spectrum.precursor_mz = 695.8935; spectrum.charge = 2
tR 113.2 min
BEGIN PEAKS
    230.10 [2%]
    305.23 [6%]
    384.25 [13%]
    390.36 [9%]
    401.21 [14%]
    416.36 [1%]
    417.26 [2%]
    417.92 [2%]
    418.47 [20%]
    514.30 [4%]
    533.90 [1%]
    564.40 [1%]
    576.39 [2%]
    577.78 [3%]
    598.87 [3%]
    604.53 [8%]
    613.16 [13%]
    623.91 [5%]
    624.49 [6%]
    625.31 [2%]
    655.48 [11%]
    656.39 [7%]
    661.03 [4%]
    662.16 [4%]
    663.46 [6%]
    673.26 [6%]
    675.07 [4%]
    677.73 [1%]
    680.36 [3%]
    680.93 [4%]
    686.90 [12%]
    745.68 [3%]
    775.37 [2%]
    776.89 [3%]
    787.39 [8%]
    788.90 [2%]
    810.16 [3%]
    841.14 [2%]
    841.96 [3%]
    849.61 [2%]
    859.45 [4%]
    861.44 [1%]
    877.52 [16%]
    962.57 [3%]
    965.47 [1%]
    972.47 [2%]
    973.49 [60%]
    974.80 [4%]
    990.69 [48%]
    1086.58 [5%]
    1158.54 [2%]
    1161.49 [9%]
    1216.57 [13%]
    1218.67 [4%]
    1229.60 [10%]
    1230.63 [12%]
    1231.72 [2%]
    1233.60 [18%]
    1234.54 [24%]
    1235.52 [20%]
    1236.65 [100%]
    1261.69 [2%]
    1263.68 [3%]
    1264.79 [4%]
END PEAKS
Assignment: (tmtpro)-IWSWIPER
Confidence in the match: secure, 98%
Runners-up: -
PTMs: a TMTpro tag on the N-terminus | Elemental formula: C61[13C]7H100N14[15N]2O15 | Error: -0.4 ppm | Share of listed intensity explained: 42% | Cleavages seen: 5 of 7 | Organism: Mus musculus | Measured neutral mass: 1389.772 Da | Specificity: one end was not made by the enzyme | Residues the ladder does not order: S3-W4, P6-E7
Ion assignments: y3 at 401.21; y4 at 514.30; y6 at 787.39; y7 at 973.49; b1 at 418.47; b2 at 604.53; b4 at 877.52; b5 at 990.69; b7 at 1216.57; y3-NH3 at 384.25; b3-H2O at 673.26; b4-H2O at 859.45; a1 at 390.36; a3 at 663.46; a5 at 962.57; precursor-H2O(2+) at 686.90

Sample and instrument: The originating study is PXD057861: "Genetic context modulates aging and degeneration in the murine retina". Taxonomy: Mus musculus. Conditions of this sample: material: retina; mixed conditions: nine mouse strains at 4, 12 and 18 months, both sexes, plus pooled carrier channel. Proteins were subjected to digestion with trypsin. The fragmentation method was CID, and the measurements were made on Orbitrap Eclipse. Low-resolution MS/MS; allow 0.5 m/z on fragment masses.